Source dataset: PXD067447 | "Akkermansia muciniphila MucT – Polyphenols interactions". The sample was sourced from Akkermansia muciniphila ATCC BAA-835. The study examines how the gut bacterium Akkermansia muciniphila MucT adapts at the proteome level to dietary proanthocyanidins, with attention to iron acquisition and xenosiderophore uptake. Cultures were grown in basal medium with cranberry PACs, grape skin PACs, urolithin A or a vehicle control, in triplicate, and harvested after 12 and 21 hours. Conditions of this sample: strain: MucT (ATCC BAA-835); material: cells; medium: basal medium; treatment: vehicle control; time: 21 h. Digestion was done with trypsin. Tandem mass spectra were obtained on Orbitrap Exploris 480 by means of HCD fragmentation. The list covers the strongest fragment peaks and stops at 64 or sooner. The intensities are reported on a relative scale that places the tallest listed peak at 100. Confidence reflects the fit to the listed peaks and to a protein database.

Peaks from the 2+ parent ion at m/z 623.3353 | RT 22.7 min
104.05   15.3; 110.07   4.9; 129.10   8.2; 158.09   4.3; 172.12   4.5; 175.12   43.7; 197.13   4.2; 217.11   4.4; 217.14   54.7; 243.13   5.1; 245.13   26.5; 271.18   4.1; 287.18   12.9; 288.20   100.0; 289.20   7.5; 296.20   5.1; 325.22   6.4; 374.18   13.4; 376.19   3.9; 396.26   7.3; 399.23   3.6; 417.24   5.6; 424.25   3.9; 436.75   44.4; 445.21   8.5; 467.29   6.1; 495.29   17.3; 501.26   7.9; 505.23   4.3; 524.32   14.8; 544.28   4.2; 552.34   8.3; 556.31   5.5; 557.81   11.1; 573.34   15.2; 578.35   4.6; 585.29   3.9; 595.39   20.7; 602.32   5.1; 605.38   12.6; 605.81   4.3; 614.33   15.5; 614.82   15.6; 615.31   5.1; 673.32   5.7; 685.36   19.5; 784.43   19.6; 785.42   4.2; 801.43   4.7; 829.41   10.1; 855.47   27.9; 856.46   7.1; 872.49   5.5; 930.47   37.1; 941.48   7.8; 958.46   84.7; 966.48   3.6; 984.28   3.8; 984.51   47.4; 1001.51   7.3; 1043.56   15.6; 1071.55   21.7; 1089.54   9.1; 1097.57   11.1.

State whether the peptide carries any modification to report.
No, there is none to report.

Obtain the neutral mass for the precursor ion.
The m/z less the proton mass (1.00728), all multiplied by 2, is 1244.656 Da.

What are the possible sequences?
- MLEAVEREIR 0.99

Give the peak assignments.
[(288.20, "y2"), (958.46, "b8"), (217.14, "a2"), (984.51, "y8-NH3"), (436.75, "y7++"), (175.12, "y1"), (930.47, "a8"), (855.47, "y7-NH3"), (245.13, "b2"), (1071.55, "b9"), (784.43, "y6-NH3"), (685.36, "y5-NH3"), (614.82, "precursor-NH3++"), (1043.56, "a9"), (614.33, "precursor-H2O++"), (104.05, "immonium M"), (573.34, "y4"), (374.18, "b3"), (1097.57, "y9-NH3"), (557.81, "y9++"), (829.41, "b7"), (445.21, "b4"), (673.32, "b6"), (417.24, "y3"), (872.49, "y7"), (556.31, "y4-NH3"), (243.13, "internal-LE"), (801.43, "a7"), (158.09, "y1-NH3"), (544.28, "b5"), (271.18, "y2-NH3"), (399.23, "y3-H2O")]